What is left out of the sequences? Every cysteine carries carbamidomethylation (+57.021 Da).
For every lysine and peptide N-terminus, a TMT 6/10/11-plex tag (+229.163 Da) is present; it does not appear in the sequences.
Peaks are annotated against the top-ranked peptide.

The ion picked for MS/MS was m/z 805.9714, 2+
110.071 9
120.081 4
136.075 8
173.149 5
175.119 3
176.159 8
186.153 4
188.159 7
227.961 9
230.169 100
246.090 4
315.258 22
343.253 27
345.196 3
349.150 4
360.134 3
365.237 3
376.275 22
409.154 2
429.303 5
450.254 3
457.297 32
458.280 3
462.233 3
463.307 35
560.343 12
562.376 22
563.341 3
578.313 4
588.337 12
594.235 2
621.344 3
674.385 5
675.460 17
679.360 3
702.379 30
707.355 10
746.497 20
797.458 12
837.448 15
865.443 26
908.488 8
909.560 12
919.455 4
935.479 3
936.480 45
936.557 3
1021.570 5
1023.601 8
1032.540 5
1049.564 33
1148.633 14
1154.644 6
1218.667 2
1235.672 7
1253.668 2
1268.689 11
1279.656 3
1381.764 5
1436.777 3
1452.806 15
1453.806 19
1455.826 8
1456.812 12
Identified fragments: {"136.075": "immonium Y", "230.169": "intact tag", "246.090": "int(NM)", "315.258": "a_1", "343.253": "b_1", "349.150": "int(NYA)", "360.134": "int(NMN)", "365.237": "y_5-NH3++", "376.275": "y_1", "409.154": "int(MNY)", "429.303": "a_2", "457.297": "b_2", "462.233": "int(NYAL)", "463.307": "y_2", "560.343": "a_3", "562.376": "y_3", "588.337": "b_3", "674.385": "a_4", "675.460": "y_4", "702.379": "b_4", "746.497": "y_5", "797.458": "parent-NH3++", "837.448": "a_5", "865.443": "b_5", "908.488": "a_6", "909.560": "y_6", "919.455": "b_6-NH3", "936.480": "b_6", "1021.570": "a_7", "1023.601": "y_7", "1032.540": "b_7-NH3", "1049.564": "b_7", "1148.633": "b_8", "1154.644": "y_8", "1235.672": "b_9", "1268.689": "y_9"}
Match: LNMNYALVSK
Probability correct: 99%
Other possibilities: none in contention
Chemical formula: C67[13C]8H125N15[15N]2O19S
Share of listed intensity explained: 79%
Backbone bonds with an ion: 9 of 9
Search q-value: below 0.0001
Protein: Probable glutamine--tRNA ligase (GlnRS, Q9Y105)
Taxon: Drosophila melanogaster

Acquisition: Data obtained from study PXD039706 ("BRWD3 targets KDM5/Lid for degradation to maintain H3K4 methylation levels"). The biological material was derived from Drosophila melanogaster. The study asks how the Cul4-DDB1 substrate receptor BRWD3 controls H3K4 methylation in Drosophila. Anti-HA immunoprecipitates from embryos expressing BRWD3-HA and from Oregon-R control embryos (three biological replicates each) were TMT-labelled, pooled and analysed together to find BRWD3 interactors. Recorded for this sample: material: embryos; time: 18-24 h after egg laying; extract: anti-HA immunoprecipitation; mixed conditions: BRWD3-HA IP and Oregon-R control IP, 3 replicates each. Digestion protease: trypsin. Data were collected with HCD fragmentation on Orbitrap Fusion.